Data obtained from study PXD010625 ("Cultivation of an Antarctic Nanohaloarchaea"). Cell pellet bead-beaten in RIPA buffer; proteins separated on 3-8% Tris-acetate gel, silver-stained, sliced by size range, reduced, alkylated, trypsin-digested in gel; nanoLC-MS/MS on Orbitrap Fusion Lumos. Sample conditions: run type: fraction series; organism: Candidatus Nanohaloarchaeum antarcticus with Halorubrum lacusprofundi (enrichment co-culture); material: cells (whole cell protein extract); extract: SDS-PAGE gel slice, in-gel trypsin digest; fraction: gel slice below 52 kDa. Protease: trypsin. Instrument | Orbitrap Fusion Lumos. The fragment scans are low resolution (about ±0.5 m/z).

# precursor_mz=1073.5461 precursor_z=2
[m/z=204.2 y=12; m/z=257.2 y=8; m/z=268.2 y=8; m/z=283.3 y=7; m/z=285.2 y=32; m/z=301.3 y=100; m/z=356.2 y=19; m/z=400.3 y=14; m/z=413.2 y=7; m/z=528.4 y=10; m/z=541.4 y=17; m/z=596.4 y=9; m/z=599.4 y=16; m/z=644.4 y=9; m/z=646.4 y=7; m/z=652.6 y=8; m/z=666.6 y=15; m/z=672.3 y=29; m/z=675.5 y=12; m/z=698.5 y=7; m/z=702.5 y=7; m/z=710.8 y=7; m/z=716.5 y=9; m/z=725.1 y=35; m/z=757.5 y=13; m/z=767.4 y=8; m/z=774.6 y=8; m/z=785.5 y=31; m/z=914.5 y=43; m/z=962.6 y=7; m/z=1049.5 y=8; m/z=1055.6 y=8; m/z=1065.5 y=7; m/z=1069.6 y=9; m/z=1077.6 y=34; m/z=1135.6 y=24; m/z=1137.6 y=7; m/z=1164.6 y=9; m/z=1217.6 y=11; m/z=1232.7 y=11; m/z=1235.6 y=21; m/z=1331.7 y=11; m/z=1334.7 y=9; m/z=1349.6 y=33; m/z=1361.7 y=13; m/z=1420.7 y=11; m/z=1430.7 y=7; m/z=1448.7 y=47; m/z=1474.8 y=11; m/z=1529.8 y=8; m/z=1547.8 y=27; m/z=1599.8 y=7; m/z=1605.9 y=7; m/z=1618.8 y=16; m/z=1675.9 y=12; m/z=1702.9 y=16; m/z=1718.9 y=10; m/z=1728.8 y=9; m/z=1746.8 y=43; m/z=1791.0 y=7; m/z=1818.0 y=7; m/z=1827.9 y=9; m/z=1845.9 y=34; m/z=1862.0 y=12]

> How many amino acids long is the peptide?
The peptide is 21 residues long.

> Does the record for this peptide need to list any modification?
Modifications to report: none.

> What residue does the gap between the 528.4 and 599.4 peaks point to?
Difference 71.0, in line with alanine (A) (residue mass 71.0).

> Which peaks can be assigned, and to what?
* 204.2 = y2
* 301.3 = y3
* 400.3 = y4
* 528.4 = y6
* 599.4 = y7
* 698.5 = y8
* 1069.6 = y12
* 1232.7 = y13
* 1361.7 = y14
* 1474.8 = y15
* 1605.9 = y16
* 1791.0 = y18
* 1862.0 = y19
* 285.2 = b2
* 356.2 = b3
* 413.2 = b4
* 541.4 = b5
* 672.3 = b6
* 785.5 = b7
* 914.5 = b8
* 1077.6 = b9
* 1235.6 = b11
* 1349.6 = b12
* 675.5 = b12^2
* 1448.7 = b13
* 725.1 = b13^2
* 1547.8 = b14
* 774.6 = b14^2
* 1618.8 = b15
* 1675.9 = b16
* 1746.8 = b17
* 1845.9 = b18
* 283.3 = y3-H2O
* 268.2 = b2-NH3
* 767.4 = b7-H2O
* 1217.6 = b11-H2O
* 1331.7 = b12-H2O
* 1430.7 = b13-H2O
* 1529.8 = b14-H2O
* 1728.8 = b17-H2O
* 1827.9 = b18-H2O
* 257.2 = a2
* 644.4 = a6
* 757.5 = a7
* 1049.5 = a9
* 1420.7 = a13
* 1718.9 = a17
* 1818.0 = a18

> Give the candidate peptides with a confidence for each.
FHAGQMIEYGTNVVAGAVPGK
Posterior probability: 0.99

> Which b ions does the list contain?
b2, b3, b4, b5, b6, b7, b8, b9, b11, b12, b13, b14, b15, b16, b17 and b18.

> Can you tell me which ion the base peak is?
It is y3 at m/z 301.3: the last 3 residues (PGK), charge 1+.

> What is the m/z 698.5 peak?
The ion observed at m/z 698.5 is y8. It represents the last 8 residues (VAGAVPGK), charge 1+.